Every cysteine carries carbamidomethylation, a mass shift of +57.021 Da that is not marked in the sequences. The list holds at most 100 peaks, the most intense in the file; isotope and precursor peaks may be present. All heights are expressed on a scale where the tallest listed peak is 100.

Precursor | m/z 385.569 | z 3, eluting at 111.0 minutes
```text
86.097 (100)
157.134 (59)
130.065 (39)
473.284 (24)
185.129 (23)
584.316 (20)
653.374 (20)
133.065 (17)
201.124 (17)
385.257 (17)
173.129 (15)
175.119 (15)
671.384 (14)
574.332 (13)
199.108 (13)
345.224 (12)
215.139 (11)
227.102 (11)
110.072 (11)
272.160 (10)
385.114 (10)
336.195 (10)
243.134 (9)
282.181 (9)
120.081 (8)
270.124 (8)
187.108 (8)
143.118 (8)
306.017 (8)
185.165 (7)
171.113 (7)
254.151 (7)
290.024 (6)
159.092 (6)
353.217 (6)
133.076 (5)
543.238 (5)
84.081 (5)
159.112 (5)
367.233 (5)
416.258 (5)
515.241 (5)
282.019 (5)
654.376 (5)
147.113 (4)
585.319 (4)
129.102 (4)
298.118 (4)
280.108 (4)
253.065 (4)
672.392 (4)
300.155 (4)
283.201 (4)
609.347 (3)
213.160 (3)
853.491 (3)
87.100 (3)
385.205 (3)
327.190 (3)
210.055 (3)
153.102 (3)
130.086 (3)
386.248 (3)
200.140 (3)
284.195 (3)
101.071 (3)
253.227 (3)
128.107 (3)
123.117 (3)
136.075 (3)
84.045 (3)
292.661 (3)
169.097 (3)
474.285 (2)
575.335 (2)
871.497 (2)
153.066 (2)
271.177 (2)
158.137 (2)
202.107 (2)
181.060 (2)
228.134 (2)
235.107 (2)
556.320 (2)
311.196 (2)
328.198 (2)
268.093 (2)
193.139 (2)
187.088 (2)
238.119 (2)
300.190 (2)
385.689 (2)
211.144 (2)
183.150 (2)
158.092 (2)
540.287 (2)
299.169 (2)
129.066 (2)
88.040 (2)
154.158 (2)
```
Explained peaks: 175.12 y1 +R; 345.22 y3 +GI; 416.26 y4 +A; 473.28 y5 +G; 574.33 y6 +T; 671.38 y7 +P; 336.20 y7²⁺; 871.50 y9 +SL; 185.13 b2 +AL; 284.20 b3 +V; 158.09 y1-NH3; 271.18 y2-NH3; 328.20 y3-NH3; 556.32 y6-H2O; 653.37 y7-H2O; 327.19 y7-H2O²⁺; 853.49 y9-H2O; 353.22 b4-H2O; 157.13 a2; 101.07 int GA-CO; 129.07 int GA; 143.12 int GI-CO; 159.11 int VS-CO; 169.10 int VS-H2O; 171.11 int GI; 173.13 int SL-CO; 183.15 int LP-CO; 185.17 int LV-CO; 187.11 int VS; 199.11 int PT; 201.12 int SL; 211.14 int LP; 213.16 int LV; 282.18 int LVS-H2O; 299.17 int GAGI; 300.19 int LVS; 86.10 imm(L/I); 87.10 imm(L/I) iso1; 158.14 a2 iso1; 474.29 y5 iso1; 575.34 y6 iso1; 654.38 y7-H2O iso1; 672.39 y7 iso1
Match: ALVSLPTGAGIR (prob. 99%)
Chemical formula: C51H91N15O15; Calculated mass: 1153.6819 Da; Intensity explained: 58%; Cleavages seen: 8 of 11; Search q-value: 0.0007; Species: Caenorhabditis elegans; Residues the ladder does not order: A1-L2, S4-L5, G10-I11

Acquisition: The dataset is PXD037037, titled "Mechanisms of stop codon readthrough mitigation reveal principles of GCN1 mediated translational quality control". The study covers Caenorhabditis elegans and Homo sapiens. Digestion was done with trypsin. The peptide ions were fragmented by HCD; the mass spectrometer was Q Exactive HF.